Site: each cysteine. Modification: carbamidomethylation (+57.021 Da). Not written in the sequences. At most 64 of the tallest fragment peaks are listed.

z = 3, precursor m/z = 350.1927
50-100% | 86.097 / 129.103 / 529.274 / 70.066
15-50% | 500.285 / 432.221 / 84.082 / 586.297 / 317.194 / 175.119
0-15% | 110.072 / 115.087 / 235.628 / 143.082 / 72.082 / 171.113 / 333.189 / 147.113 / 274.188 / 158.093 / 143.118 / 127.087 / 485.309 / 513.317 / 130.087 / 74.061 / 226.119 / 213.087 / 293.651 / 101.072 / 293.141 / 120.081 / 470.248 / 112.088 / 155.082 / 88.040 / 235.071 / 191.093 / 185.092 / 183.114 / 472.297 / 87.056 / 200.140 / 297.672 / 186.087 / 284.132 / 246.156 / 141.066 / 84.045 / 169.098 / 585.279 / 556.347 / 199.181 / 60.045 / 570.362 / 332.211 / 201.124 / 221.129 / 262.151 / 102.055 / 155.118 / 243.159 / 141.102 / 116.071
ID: KGQTVAWMK
Conf.: 45%
Alternative assignments: none found
Fragment annotation: 72.08 -> imm(V), 74.06 -> y(1)²⁺, 84.05 -> imm(Q-NH3), 84.08 -> imm(K-NH3), 101.07 -> imm(Q), 129.10 -> y(1)-H2O, 130.09 -> y(1)-NH3, 147.11 -> y(1), 169.10 -> b(2)-NH3, 432.22 -> y(7)²⁺

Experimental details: Biological source: Streptomyces rimosus subsp. rimosus. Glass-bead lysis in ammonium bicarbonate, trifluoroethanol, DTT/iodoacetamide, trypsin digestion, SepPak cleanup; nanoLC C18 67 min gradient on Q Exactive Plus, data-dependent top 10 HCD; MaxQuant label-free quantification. Sample details: material: cells. Enzymatic digestion was performed using trypsin. Fragments with a clear isotope pattern were recalculated as singly charged ions.